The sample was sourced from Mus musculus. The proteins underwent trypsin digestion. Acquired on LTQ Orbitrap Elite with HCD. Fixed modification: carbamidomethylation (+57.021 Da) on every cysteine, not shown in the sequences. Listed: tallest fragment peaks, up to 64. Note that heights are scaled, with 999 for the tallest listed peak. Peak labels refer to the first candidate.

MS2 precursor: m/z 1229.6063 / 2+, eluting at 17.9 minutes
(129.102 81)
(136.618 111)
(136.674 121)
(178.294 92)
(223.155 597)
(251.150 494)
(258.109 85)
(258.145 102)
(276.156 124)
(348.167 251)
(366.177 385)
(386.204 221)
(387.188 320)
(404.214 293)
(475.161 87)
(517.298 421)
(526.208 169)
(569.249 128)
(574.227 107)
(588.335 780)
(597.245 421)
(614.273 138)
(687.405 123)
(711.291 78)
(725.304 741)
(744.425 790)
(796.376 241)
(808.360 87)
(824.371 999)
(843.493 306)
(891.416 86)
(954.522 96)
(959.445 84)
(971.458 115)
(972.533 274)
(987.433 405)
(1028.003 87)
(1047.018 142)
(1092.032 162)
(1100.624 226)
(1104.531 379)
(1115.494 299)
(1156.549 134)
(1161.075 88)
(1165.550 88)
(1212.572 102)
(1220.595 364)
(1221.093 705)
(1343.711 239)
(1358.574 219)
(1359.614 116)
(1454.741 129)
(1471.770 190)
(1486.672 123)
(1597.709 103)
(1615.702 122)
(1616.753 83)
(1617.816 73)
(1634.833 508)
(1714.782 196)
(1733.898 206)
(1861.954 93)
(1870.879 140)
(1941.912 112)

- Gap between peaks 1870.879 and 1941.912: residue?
  A difference of 71.033 is observed; it matches alanine (A), residue mass 71.037.

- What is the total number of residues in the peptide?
  21 residues in total.

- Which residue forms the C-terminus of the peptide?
  Lysine, i.e. K.

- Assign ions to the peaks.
  276.156	y2 +EK
404.214	y3 +Q
517.298	y4 +L
588.335	y5 +A
687.405	y6 +V
744.425	y7 +G
843.493	y8 +V
972.533	y9 +E
1100.624	y10 +K
1343.711	y12 +NE
1471.770	y13 +Q
1634.833	y14 +Y
1733.898	y15 +V
1861.954	y16 +Q
1047.018	y18++ +CA
1104.531	y19++ +D
1161.075	y20++ +I
251.150	b2 +HI
366.177	b3 +D
526.208	b4 +C
597.245	b5 +A
725.304	b6 +Q
824.371	b7 +V
987.433	b8 +Y
1115.494	b9 +Q
1358.574	b11 +NE
1486.672	b12 +K
1615.702	b13 +E
808.360	b13++
1714.782	b14 +V
1870.879	b16 +GV
1941.912	b17 +A
971.458	b17++
1028.003	b18++ +L
1092.032	b19++ +Q
1156.549	b20++ +E
129.102	y1-H2O
258.145	y2-H2O
386.204	y3-H2O
387.188	y3-NH3
954.522	y9-H2O
1454.741	y13-NH3
1617.816	y14-NH3
348.167	b3-H2O
1597.709	b13-H2O
223.155	a2
569.249	a5
796.376	a7
959.445	a8
1220.595	prec-H2O++
1221.093	prec-NH3++
258.109	int QE
475.161	int DCAQ

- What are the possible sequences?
  HIDCAQVYQNEKEVGVALQEK, 0.99

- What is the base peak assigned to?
  Peak m/z 824.371 -> b7: the first 7 residues (HIDCAQV), charge 1+.

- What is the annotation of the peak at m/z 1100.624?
  m/z 1100.624 is due to y10, that is, the last 10 residues (KEVGVALQEK), charge 1+.

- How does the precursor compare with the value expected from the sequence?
  With a calculated m/z of 1229.6052, the error comes to +0.9 ppm.

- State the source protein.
  Aldo-keto reductase family 1 member B1 (Akr1b1, P45376), residues 42 to 62.